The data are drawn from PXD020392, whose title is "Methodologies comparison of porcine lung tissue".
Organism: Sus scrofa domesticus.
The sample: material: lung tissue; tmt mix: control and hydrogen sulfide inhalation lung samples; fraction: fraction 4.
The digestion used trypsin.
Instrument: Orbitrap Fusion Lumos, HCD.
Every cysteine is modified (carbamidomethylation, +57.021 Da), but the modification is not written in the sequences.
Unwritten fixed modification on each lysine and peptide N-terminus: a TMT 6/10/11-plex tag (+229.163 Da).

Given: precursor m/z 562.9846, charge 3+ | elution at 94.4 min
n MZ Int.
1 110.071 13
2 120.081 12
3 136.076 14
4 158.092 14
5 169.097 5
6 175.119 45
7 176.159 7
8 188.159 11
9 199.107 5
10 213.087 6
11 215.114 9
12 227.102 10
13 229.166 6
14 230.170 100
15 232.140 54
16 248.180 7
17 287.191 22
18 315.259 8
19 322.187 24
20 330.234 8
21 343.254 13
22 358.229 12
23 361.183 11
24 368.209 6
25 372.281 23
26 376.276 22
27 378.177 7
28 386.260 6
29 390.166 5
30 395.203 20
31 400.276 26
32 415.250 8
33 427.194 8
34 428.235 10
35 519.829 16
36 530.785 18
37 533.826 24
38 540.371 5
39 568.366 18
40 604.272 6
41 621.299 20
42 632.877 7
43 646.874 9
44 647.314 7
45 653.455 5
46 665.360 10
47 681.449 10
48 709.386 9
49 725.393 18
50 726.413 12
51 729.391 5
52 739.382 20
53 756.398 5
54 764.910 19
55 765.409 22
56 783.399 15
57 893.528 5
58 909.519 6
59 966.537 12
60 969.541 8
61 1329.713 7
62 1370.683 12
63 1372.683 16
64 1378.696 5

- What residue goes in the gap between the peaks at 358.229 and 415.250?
  Observed 57.021, residue mass 57.021, matched to glycine (G).

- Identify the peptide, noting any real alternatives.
  QGFFKPEYGR (almost certain, 99%)

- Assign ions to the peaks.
  175.119 y_1 | 232.140 y_2 | 395.203 y_3 | 621.299 y_5 | 1329.713 y_9 | 665.360 y_9²⁺ | 358.229 b_1 | 415.250 b_2 | 709.386 b_4 | 533.826 b_5²⁺ | 646.874 b_7²⁺ | 158.092 y_1-NH3 | 215.114 y_2-NH3 | 378.177 y_3-NH3 | 604.272 y_5-NH3 | 330.234 a_1 | 390.166 internal-PEY | 120.081 imm(F) | 136.076 imm(Y) | 230.170 whole tag

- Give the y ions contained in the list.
  y1, y2, y3, y5 and y9.

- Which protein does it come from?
  valine--tRNA ligase (A0A8D1LAQ7), residues 317 to 326 (shared; other genes: 32).

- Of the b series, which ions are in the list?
  b1, b2, b4, b5 and b7.